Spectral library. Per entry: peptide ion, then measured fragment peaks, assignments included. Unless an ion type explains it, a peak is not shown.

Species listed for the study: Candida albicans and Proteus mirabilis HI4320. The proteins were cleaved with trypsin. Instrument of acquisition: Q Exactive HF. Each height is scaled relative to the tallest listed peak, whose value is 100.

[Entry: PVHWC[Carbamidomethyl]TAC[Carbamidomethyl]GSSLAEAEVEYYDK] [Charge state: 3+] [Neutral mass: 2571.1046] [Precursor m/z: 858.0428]
# mz, Relative intensity [%], label
129.102, 46, y1-H2O
130.086, 32, y1-NH3
133.043, 51, imm(C(cam))
136.076, 64, imm(Y)
147.112, 57, y1
155.082, 15, internal TA-H2O
159.092, 17, imm(W)
169.134, 16, a2
173.092, 39, internal TA
173.129, 33, internal SL-CO
183.077, 11, internal AE-H2O
183.113, 11, internal SL-H2O
185.129, 10, internal LA
201.087, 67, internal AE
201.123, 33, internal SL
211.108, 13, internal EV-H2O
218.060, 25, internal C[Carbamidomethyl]G
229.118, 40, internal EV
244.129, 10, y2-H2O
262.139, 66, y2
272.124, 23, internal AEA
272.157, 10, internal SLA
279.097, 14, internal YD
287.081, 22, internal C[Carbamidomethyl]GS-H2O
293.113, 17, internal EY
299.138, 22, internal YY-CO
300.156, 16, internal AEV
305.089, 13, internal C[Carbamidomethyl]GS
324.144, 17, internal HW
327.132, 14, internal YY
334.186, 58, b3
392.183, 16, internal VEY
401.163, 17, internal AEAE
425.203, 100, y3
429.199, 20, internal EAEV
442.161, 14, internal YYD
492.267, 9, a4
520.266, 24, b4
588.268, 88, y4
680.295, 30, b5
699.298, 18, y5-H2O
705.312, 10, b13-H2O++
717.308, 46, y5
763.328, 16, b6-H2O
781.339, 22, b6
816.374, 32, y6
834.364, 18, b7-H2O
852.387, 51, b7
945.422, 30, y7
1012.409, 21, b8
1016.456, 47, y8
1069.429, 15, b9
1070.423, 17, b9 isotope
1138.452, 9, b10-H2O
1145.497, 34, y9
1216.537, 36, y10
1225.490, 28, b11-H2O
Probability correct: 0.99

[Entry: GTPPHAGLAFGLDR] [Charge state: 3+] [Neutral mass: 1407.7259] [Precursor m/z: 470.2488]
# mz, Relative intensity [%], label
120.081, 100, imm(F)
131.082, 19, a2
158.093, 12, y1-NH3
159.077, 14, b2
175.119, 53, y1
403.228, 7, y3
460.246, 19, y4
607.323, 9, y5
848.461, 13, y8
919.495, 13, y9
Probability correct: 0.99

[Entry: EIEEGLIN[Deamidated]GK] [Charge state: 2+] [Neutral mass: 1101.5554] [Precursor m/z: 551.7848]
# mz, Relative intensity [%], label
129.102, 74, y1-H2O
130.087, 30, y1-NH3
147.113, 43, y1
186.124, 16, y2-H2O
187.108, 9, y2-NH3
204.134, 93, y2
215.139, 100, a2
225.123, 17, b2-H2O
243.133, 16, b2
298.103, 16, internal EEG-H2O
300.156, 7, internal EGL
301.150, 11, y3-H2O
316.114, 13, internal EEG
319.161, 76, y3
354.168, 9, b3-H2O
414.233, 11, y4-H2O
429.196, 7, internal IEEG
432.246, 34, y4
545.331, 8, y5
602.353, 24, y6
731.392, 13, y7
784.399, 7, b7
860.430, 12, y8
Probability correct: 0.99